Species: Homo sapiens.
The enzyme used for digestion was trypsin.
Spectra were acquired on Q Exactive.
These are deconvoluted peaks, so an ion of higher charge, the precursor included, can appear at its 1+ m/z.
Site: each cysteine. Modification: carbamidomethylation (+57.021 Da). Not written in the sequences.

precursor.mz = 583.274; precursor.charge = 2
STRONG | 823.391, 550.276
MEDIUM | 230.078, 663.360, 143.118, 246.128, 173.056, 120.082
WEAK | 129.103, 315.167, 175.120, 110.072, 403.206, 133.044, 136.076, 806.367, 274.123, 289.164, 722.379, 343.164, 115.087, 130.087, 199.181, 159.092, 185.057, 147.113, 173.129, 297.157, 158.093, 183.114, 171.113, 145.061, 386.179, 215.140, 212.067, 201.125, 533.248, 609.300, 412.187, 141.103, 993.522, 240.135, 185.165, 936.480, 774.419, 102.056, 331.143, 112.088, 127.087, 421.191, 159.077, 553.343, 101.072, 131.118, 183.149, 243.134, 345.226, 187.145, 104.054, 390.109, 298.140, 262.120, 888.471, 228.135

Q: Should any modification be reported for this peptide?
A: None to report.

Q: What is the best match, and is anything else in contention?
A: DGGICIFNGGR
Reliability: 99%

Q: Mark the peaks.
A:
112.088 → imm(R-NH3)
120.082 → imm(F)
133.044 → imm(C(cam))
143.118 → internal GI-CO
145.061 → a2+
158.093 → y1-NH3+
171.113 → internal GI
173.056 → b2+
175.120 → y1+
212.067 → b3-H2O+
228.135 → internal GGI
230.078 → b3+
246.128 → internal IC-CO
262.120 → internal FN
274.123 → internal IC
289.164 → y3+
315.167 → a4+
331.143 → internal GIC
343.164 → b4+
386.179 → y4-NH3+
403.206 → y4+
421.191 → internal CIF
533.248 → y5-NH3+
550.276 → y5+
663.360 → y6+
806.367 → y7-NH3+
823.391 → y7+
936.480 → y8+